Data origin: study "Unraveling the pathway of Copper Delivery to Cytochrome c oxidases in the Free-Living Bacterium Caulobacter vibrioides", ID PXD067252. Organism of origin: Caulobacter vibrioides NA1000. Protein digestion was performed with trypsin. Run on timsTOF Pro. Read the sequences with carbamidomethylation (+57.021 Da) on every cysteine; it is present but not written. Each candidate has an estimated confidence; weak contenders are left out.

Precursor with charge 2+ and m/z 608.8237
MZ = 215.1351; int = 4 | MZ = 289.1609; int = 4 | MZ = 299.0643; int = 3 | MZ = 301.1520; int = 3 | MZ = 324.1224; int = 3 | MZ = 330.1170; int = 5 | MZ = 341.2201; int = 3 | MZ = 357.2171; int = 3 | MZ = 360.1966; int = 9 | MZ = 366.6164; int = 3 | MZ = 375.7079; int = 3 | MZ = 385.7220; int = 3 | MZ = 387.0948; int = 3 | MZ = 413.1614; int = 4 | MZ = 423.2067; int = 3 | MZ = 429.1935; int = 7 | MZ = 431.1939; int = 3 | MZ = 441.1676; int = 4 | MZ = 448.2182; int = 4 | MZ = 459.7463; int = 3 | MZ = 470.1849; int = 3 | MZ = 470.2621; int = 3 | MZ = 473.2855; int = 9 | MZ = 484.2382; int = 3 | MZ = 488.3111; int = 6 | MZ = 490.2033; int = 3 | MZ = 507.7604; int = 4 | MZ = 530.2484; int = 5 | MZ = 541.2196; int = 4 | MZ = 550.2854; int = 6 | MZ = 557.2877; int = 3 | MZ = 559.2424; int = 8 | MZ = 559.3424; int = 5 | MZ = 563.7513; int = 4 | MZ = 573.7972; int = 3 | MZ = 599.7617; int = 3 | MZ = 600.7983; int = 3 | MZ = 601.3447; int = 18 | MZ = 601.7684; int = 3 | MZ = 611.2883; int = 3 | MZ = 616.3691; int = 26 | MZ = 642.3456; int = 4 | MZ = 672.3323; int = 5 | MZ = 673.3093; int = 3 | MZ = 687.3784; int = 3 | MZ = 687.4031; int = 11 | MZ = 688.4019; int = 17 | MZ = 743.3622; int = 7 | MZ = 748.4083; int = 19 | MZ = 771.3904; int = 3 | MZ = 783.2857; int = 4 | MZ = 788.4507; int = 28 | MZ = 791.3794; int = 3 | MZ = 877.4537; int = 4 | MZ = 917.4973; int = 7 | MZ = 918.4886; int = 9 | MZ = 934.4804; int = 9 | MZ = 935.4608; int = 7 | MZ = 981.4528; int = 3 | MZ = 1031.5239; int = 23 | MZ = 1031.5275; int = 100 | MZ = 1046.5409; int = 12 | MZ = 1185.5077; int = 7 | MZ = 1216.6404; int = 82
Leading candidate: GKPGEFQLAGGR (almost certain)
Modifications: none; Calculated monoisotopic mass: 1215.6360 Da; Bond coverage: 8 of 11; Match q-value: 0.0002; From protein: ATP-dependent helicase hrpB (CCNA_01243, A0A0H3C8Z1); Location: 523-534; Order not fixed by the main ion series: G1-K2, G10-R12
Explained peaks: y3+ (289.16); y4+ (360.20); internal PGEF (431.19); y5+ (473.29); y10-NH3++ (507.76); y6+ (601.34); internal PGEFQL (672.33); y7+ (748.41); y8+ (877.45); y9+ (934.48); y10+ (1031.53); precursor+ (1216.64)